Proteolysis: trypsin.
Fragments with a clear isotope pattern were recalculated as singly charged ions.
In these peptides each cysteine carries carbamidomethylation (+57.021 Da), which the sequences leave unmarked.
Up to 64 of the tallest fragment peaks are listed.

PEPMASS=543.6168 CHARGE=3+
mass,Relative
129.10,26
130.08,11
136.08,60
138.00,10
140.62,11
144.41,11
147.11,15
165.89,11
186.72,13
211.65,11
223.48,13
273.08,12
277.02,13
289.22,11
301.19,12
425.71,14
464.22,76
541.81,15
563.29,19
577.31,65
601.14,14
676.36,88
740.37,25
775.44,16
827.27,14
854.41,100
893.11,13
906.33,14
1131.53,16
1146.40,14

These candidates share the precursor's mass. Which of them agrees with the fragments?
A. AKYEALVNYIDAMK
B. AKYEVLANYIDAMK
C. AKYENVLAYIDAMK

Choose A, AKYEALVNYIDAMK.

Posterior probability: 0.99
Peak labels: [(129.10, "y1-H2O"), (130.08, "y1-NH3"), (136.08, "immonium Y"), (147.11, "y1"), (464.22, "y4"), (563.29, "b5"), (577.31, "y5"), (676.36, "b6"), (740.37, "y6"), (775.44, "b7"), (854.41, "y7")]